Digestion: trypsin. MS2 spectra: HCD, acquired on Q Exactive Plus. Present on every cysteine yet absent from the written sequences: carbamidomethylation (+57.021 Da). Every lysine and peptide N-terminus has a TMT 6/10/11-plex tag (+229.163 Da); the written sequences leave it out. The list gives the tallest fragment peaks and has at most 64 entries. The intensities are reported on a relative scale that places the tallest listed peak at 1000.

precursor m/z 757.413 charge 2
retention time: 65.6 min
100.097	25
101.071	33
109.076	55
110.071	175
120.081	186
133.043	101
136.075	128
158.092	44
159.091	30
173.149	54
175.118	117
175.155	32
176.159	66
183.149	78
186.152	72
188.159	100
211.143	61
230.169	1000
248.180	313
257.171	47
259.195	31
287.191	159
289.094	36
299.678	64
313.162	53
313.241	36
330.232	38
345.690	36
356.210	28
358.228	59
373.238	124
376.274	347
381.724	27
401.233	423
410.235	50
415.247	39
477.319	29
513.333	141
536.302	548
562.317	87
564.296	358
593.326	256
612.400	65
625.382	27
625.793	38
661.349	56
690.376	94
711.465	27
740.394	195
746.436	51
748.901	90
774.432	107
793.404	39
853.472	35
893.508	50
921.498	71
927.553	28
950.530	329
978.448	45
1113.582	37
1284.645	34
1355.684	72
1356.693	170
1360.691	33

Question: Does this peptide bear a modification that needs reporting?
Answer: No.

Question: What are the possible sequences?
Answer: GNYPLFGCK [confident, 99%]

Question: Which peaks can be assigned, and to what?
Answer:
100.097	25 none
101.071	33 none
109.076	55 none
110.071	175 none
120.081	186 Imm-F
133.043	101 Imm-C(cam)
136.075	128 Imm-Y
158.092	44 none
159.091	30 none
173.149	54 none
175.118	117 none
175.155	32 none
176.159	66 none
183.149	78 int(PL-CO)
186.152	72 none
188.159	100 none
211.143	61 int(PL)
230.169	1000 intact tag
248.180	313 none
257.171	47 none
259.195	31 a1
287.191	159 b1
289.094	36 none
299.678	64 none
313.162	53 none
313.241	36 none
330.232	38 none
345.690	36 none
356.210	28 none
358.228	59 none
373.238	124 a2
376.274	347 y1
381.724	27 none
401.233	423 b2
410.235	50 none
415.247	39 none
477.319	29 none
513.333	141 none
536.302	548 y2
562.317	87 none
564.296	358 b3
593.326	256 y3
612.400	65 none
625.382	27 none
625.793	38 none
661.349	56 b4
690.376	94 none
711.465	27 none
740.394	195 y4
746.436	51 a5
748.901	90 parent-NH3 2+
774.432	107 b5
793.404	39 none
853.472	35 y5
893.508	50 a6
921.498	71 b6
927.553	28 none
950.530	329 y6
978.448	45 none
1113.582	37 none
1284.645	34 none
1355.684	72 none
1356.693	170 none
1360.691	33 none

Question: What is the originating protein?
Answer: mRNA cap guanine-N(7) methyltransferase (Rnmt, Q9D0L8), residues 338 to 346.

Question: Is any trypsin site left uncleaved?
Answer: None.